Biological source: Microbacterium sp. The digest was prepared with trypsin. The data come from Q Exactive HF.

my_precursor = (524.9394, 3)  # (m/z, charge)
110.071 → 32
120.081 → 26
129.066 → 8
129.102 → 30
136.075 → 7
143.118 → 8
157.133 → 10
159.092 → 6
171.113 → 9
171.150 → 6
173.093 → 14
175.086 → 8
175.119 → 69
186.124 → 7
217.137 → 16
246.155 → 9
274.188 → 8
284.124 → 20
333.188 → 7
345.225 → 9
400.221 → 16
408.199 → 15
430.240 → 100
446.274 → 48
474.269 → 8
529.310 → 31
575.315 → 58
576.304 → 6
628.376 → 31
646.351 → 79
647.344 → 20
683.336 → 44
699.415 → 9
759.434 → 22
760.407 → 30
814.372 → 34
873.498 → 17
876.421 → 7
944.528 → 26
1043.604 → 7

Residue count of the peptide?
A total of 15 residues.

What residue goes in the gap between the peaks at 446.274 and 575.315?
It works out to 129.041, which fits glutamate (E) (residue mass 129.043).

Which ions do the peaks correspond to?
175.119 y1 +R
274.188 y2 +V
345.225 y3 +A
446.274 y4 +T
575.315 y5 +E
646.351 y6 +A
759.434 y7 +L
186.124 b2 +GK
400.221 b4 +VD
683.336 b7 +PGE
814.372 b8 +M
143.118 internal AV-CO
171.113 internal AV
173.093 internal TA
284.124 internal PGE

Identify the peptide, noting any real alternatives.
GKVDPGEMLAETAVR
ID confidence: firm, 99%
Probably mixed in: AAAGHPAALLAVVPTGR (3+), giving y3 333.188, b5 408.199, y4 430.240, y5 529.310, y6 628.376, y7 699.415, b9 760.407, b10 873.498, b11 944.528, b12 1043.604